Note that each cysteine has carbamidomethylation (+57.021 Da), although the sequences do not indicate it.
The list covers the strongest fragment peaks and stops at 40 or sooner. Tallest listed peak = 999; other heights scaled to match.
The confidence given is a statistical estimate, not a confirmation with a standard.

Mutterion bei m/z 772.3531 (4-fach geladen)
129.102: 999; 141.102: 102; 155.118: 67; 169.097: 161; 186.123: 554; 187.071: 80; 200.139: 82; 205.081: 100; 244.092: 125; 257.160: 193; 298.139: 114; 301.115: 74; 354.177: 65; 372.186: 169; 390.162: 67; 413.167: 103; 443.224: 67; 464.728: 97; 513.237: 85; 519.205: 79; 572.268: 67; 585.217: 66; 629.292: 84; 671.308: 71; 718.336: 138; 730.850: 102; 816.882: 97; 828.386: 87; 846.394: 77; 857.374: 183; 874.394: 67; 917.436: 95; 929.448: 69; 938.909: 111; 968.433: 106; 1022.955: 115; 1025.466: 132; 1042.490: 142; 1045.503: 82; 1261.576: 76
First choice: GKADAGKEGNNPAEN[+0.9840]GDAKTDQAQKAEGAGDA
Confidence: 0.99
Modifications: deamidation on N15 | Molecular formula: C122H196N40O54 | Calculated mass: 3085.3821 Da | Precursor mass error: +0.4 ppm | Cleavages seen: 18 of 31 | From protein: Non-histone chromosomal protein HMG-17 (HMGN2, P05204) | Location: 58-89 | Organism: Homo sapiens
What each peak is:
b2: 186.12
b3: 257.16
b4: 372.19
b2-NH3: 169.10
b11: 1042.49
y8: 718.34
b11-NH3: 1025.47
y3-H2O: 244.09
y21^2: 1022.96
int. PAE: 298.14
y19^2: 938.91
int. PAEN[+0.9840]: 413.17
y15^2: 730.85
y2: 205.08
b10^2: 464.73
y17^2: 816.88
y10: 917.44
y9-H2O: 828.39
b11-NH3^2: 513.24
int. KA: 200.14
y11: 1045.50
y2-H2O: 187.07
y6: 519.21
y9: 846.39
y13: 1261.58
int. EGN: 301.12
y18^2: 874.39
y5: 390.16
b5: 443.22
int. PAEN[+0.9840]GD: 585.22
b4-H2O: 354.18

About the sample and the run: Derived from Homo sapiens. Experimental condition: clinical group: histologically normal; time: fetal; material: heart; extract: basic reversed-phase peptide fractionation; method: basic reversed-phase fractionation, LTQ Orbitrap Elite; fraction: 21. Fragment ions were generated by HCD.